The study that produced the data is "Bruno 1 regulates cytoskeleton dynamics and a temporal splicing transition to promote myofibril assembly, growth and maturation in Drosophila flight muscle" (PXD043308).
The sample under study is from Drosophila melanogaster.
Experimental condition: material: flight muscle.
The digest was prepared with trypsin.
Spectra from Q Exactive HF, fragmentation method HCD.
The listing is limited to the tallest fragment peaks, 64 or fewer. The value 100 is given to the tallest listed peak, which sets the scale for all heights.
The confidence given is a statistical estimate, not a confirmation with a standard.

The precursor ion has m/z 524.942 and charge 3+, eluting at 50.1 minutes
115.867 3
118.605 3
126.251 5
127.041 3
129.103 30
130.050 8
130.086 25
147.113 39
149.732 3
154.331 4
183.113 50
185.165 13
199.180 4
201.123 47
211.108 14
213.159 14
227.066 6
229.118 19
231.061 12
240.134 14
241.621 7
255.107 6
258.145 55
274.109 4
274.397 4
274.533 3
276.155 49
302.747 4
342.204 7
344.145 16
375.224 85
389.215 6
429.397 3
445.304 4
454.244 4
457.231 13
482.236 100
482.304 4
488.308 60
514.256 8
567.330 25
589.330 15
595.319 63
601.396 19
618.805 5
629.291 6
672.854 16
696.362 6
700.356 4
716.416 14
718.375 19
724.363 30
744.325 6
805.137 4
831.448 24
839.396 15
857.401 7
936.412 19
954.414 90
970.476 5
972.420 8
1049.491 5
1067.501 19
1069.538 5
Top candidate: EVDRLEDDLIVEK
Est. probability: 98%
Matched intensity: 77%; Cleavages seen: 9 of 12; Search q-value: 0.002; Taxon: Drosophila melanogaster
Assignments: 129.103: y1-H2O | 130.086: y1-NH3 | 147.113: y1 | 185.165: int IV-CO | 201.123: a2 | 211.108: b2-H2O | 213.159: int IV | 229.118: b2 | 231.061: int DD | 241.621: b4-H2O++ | 258.145: y2-H2O | 276.155: y2 | 342.204: int DLI | 344.145: b3 | 375.224: y3 | 457.231: int DDLI | 482.236: b4-H2O | 488.308: y4 | 595.319: b5-H2O | 601.396: y5 | 672.854: y11++ | 716.416: y6 | 724.363: b6-H2O | 831.448: y7 | 839.396: b7-H2O | 857.401: b7 | 954.414: b8-H2O | 972.420: b8 | 1067.501: b9-H2O